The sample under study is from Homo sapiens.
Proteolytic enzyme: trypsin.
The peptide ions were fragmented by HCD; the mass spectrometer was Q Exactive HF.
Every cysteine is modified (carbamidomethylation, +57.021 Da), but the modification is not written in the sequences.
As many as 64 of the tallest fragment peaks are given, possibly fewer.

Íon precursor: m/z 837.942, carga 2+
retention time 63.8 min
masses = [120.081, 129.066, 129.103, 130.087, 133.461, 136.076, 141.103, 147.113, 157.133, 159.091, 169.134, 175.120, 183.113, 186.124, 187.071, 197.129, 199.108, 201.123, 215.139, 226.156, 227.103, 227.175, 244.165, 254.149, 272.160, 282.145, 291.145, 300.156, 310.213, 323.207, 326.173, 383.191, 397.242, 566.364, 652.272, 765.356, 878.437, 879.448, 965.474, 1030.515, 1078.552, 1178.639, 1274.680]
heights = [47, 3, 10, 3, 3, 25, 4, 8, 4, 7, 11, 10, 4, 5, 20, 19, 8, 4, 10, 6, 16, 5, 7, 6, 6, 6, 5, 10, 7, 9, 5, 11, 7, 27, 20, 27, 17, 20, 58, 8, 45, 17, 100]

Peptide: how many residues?
Residues: 15.

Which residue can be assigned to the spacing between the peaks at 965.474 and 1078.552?
Gap: 113.078 | Match: leucine or isoleucine (L/I) | Residue mass: 113.084

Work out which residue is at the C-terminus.
Arginine, symbol R.

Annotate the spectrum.
169.134: internal PV-CO, 175.120: y1, 183.113: internal LS-H2O, 187.071: b2, 197.129: internal PV, 199.108: internal TP, 201.123: internal LS, 215.139: internal LT, 227.175: internal LL, 272.160: a3, 282.145: b3-H2O, 300.156: b3, 310.213: internal PVL, 383.191: b4-H2O, 397.242: internal PVLS, 652.272: y5, 765.356: y6, 878.437: y7, 965.474: y8, 1078.552: y9, 1274.680: y11

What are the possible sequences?
  EGLTPVLSLLTECSR (confidence 99%)